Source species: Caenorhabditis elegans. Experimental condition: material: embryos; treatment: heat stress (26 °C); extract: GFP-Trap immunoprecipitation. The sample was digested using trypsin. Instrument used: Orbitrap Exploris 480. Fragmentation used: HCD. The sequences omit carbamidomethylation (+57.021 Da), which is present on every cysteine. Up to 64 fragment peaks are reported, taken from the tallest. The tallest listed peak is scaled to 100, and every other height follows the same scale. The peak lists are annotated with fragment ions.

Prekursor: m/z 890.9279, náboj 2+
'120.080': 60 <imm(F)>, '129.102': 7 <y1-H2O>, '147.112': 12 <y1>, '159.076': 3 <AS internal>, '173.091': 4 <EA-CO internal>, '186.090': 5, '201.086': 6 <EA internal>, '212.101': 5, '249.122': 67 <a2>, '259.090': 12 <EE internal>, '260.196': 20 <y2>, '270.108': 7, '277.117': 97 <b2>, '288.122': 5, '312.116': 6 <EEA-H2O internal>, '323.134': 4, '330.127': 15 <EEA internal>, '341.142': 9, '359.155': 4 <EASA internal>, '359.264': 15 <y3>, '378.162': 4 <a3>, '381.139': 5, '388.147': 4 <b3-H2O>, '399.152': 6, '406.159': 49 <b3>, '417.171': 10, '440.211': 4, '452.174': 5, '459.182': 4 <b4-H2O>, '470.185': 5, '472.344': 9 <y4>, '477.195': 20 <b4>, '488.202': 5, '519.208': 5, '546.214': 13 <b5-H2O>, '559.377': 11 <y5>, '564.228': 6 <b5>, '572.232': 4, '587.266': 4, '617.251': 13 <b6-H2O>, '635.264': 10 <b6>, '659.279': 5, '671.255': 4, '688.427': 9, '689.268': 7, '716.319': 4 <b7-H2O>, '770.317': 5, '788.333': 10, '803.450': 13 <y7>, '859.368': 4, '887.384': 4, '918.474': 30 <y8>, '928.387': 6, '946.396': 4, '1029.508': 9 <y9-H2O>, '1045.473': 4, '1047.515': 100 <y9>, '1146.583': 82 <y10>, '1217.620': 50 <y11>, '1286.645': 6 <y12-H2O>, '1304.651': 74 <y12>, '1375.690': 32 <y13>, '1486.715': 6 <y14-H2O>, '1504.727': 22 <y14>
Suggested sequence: FEEASAVEDDESLVLK, firm, 99%
Calculated monoisotopic mass: 1779.8414 Da
Cleavages seen: 13 of 15
Protein: Guanyl-specific ribonuclease pgl-3 (pgl-3, G5EBV6)
Organism: Caenorhabditis elegans
Order taken from the database: F1-E2, D10-E11